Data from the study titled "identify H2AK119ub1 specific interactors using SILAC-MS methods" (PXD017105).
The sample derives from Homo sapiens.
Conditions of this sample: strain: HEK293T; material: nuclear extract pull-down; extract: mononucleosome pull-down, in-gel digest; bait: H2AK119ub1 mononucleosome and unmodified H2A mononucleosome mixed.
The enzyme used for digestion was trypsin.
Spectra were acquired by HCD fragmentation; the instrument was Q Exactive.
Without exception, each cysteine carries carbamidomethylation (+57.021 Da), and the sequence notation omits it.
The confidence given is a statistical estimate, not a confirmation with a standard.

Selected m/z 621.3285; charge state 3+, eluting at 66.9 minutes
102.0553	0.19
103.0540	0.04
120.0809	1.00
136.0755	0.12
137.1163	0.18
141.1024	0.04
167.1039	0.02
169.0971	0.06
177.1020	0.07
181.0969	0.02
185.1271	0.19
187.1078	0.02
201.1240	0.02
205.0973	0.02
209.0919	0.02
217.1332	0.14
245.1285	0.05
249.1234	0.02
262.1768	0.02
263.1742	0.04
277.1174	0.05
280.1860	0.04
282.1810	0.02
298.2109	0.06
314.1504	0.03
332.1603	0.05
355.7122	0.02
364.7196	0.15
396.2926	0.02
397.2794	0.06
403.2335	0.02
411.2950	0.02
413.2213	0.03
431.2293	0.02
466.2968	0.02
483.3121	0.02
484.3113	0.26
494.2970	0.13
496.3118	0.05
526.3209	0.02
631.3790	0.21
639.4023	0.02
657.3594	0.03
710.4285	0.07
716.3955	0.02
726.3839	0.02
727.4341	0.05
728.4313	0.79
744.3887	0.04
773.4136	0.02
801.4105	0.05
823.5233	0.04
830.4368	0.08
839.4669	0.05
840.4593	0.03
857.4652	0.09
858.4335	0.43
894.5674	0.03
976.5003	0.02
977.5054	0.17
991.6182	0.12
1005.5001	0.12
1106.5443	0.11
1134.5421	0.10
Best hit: LR(+10)VDYSGGFEPFSVLR(+10)
Conf.: 0.99
Alternatives: none found
Modifications: a heavy SILAC label on R2 and a heavy SILAC label on R16; Monoisotopic mass: 1860.9637 Da; Bond coverage: 12 of 15; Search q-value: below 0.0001; Protein: Double-strand break repair protein MRE11 (MRE11, P49959); Protein's organism: Homo sapiens; Neutral mass: 1860.964 Da; Stretches of unproven order: L1-D4
What each peak is: imm. E at 102.0553, imm. F at 120.0809, imm. Y at 136.0755, SV-H2O internal at 169.0971, GF-CO internal at 177.1020, y1 at 185.1271, SV internal at 187.1078, GF internal at 205.0973, PF-CO internal at 217.1332, PF internal at 245.1285, FE-CO internal at 249.1234, b2-NH3 at 263.1742, FE internal at 277.1174, y2 at 298.2109, PFS-H2O internal at 314.1504, PFS internal at 332.1603, y6-H2O++ at 355.7122, y6++ at 364.7196, y3 at 397.2794, PFSV internal at 431.2293, y4-H2O at 466.2968, y4 at 484.3113, b4 at 494.2970, y5 at 631.3790, b5 at 657.3594, y6-H2O at 710.4285, a6 at 716.3955, b6-H2O at 726.3839, y6 at 728.4313, b6 at 744.3887, a7 at 773.4136, b7 at 801.4105, a8 at 830.4368, y7-H2O at 839.4669, b8 at 858.4335, a9 at 977.5054, b9 at 1005.5001, a10 at 1106.5443, b10 at 1134.5421